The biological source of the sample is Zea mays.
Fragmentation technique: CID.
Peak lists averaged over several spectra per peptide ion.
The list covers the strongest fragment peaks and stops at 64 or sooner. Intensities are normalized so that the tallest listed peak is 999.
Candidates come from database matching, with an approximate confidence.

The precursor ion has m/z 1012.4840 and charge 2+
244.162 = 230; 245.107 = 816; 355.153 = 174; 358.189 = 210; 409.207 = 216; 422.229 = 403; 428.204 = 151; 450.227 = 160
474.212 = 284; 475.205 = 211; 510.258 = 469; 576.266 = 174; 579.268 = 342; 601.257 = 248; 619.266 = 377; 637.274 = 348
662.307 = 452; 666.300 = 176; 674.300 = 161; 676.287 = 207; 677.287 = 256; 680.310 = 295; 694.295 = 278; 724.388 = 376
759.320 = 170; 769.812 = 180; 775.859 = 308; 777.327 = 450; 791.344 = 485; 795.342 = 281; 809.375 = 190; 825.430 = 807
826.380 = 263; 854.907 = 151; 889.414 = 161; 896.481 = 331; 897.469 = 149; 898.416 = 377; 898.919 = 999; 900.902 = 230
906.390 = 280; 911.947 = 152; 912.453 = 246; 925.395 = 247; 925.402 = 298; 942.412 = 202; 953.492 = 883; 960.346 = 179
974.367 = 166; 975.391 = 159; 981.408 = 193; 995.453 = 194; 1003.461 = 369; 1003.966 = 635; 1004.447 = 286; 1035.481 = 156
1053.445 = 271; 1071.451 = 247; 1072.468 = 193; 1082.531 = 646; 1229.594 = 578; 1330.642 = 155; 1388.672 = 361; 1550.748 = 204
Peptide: EVSGTYGTFEGATTLTSFR (0.99)
Modifications: none
Chemical formula: C89H134N22O32
Calculated monoisotopic mass: 2022.9535 Da
Backbone bonds with an ion: 14 of 18
Annotation: 953.492: y9 | 825.430: y7 | 1082.531: y10 | 1003.966: precursor-NH3++ | 1229.594: y11 | 510.258: y4 | 777.327: b8-H2O | 619.266: b6-H2O | 898.416: y17++ | 724.388: y6 | 1003.461: precursor-H2O++ | 637.274: b6 | 896.481: y8 | 775.859: y14++ | 474.212: b5 | 795.342: b8 | 694.295: b7 | 1053.445: b10-H2O | 826.380: y15++ | 1071.451: b10 | 409.207: y3 | 676.287: b7-H2O | 1550.748: y14 | 942.412: b9 | 1072.468: b10 13C | 666.300: a7 | 355.153: b4-H2O | 889.414: y17-H2O++ | 1330.642: y12 | 854.907: y16++